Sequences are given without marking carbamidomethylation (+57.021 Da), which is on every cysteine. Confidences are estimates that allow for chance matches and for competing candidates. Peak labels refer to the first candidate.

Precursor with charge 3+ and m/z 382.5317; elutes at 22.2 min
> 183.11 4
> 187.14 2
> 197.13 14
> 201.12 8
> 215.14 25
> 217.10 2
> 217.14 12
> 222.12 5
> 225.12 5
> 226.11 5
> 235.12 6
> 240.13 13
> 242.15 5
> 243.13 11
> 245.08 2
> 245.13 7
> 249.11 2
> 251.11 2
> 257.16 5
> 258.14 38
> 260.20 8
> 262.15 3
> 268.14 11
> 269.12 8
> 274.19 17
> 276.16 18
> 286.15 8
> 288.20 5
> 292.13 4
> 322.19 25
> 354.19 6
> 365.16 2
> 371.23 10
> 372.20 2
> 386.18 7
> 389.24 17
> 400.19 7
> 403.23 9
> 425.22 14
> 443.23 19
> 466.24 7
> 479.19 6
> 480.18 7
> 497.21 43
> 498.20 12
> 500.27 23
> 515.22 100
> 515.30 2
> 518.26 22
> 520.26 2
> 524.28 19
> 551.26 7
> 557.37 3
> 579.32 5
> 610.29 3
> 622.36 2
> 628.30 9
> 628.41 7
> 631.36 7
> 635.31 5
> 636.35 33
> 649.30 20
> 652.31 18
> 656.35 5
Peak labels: 276.16 is y_2 +EK, 389.24 is y_3 +L, 631.36 is y_5 +LE, 286.15 is b_2 +ER, 400.19 is b_3 +N, 515.22 is b_4 +D, 628.30 is b_5 +L, 258.14 is y_2-H2O, 371.23 is y_3-H2O, 500.27 is y_4-H2O, 268.14 is b_2-H2O, 269.12 is b_2-NH3, 497.21 is b_4-H2O, 498.20 is b_4-NH3, 249.11 is b_4-H2O++, 610.29 is b_5-H2O, 372.20 is a_3, 215.14 is int(LE-CO), 225.12 is int(LE-H2O), 243.13 is int(LE), 386.18 is int(RND)
Match: ERNDLELEK
Est. probability: 0.99
Alternative assignments: none in contention
Modifications: none
Molecular formula: C47H80N14O19
Monoisotopic mass: 1144.5724 Da
Precursor mass error: +0.7 ppm
Matched intensity: 49%
Bonds covered: 6 of 8
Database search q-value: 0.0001
Source protein: Dynein heavy chain (LMXM_28_0610, E9AZM2)
Location: 3312-3320

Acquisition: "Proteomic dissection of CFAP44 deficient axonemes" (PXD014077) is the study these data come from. Material from Leishmania mexicana MHOM/GT/2001/U1103 was analysed. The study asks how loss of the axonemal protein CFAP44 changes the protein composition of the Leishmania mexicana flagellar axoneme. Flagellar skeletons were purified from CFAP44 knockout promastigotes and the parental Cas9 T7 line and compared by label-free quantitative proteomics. Digest: trypsin. Instrument: Q Exactive (fragmentation by HCD).